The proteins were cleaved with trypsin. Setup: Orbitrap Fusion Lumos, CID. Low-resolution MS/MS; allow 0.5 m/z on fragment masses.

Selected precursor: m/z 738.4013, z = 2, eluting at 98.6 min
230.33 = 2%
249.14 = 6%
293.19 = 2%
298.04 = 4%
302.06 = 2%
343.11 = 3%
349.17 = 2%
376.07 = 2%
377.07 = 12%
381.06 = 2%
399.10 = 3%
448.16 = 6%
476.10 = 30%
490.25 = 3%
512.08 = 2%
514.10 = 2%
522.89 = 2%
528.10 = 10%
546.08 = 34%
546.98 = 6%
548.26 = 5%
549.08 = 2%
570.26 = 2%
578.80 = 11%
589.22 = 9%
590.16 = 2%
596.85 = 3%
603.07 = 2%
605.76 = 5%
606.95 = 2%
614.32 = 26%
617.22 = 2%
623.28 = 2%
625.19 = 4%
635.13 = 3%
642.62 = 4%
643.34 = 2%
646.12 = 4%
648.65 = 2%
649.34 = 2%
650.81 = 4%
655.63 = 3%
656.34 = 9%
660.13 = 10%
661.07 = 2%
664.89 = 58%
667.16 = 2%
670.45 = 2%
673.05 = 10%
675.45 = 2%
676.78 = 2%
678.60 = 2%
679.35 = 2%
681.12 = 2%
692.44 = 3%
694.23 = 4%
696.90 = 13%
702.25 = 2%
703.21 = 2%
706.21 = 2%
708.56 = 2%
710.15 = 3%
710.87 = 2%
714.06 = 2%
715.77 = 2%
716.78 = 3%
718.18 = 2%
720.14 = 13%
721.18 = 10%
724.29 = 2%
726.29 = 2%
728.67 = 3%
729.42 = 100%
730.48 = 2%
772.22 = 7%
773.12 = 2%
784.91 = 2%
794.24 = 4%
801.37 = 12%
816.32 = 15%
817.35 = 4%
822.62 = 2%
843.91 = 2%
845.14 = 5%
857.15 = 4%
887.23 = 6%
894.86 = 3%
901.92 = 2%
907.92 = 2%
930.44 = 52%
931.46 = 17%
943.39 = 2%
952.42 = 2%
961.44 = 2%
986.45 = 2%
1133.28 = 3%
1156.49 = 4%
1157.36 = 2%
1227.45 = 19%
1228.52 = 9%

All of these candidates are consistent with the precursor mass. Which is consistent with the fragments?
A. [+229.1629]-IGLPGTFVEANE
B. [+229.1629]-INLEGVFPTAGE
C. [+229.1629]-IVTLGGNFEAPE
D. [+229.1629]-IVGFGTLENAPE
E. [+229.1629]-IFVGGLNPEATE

E fits best. Matched ions (b and y): 4 for A, 5 for B, 4 for C, 5 for D and 16 for E.

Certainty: near certain, 99%
Marked peaks: 343.11 (b1), 490.25 (b2), 528.10 (y5-H2O), 546.08 (y5), 546.98 (y5 M+1), 589.22 (b3), 590.16 (b3 M+1), 646.12 (b4), 660.13 (y6), 661.07 (y6 M+1), 703.21 (b5), 729.42 (precursor-H2O^2), 816.32 (b6), 817.35 (b6 M+1), 887.23 (y9), 930.44 (b7), 931.46 (b7 M+1), 986.45 (y10), 1156.49 (b9), 1157.36 (b9 M+1), 1227.45 (b10), 1228.52 (b10 M+1)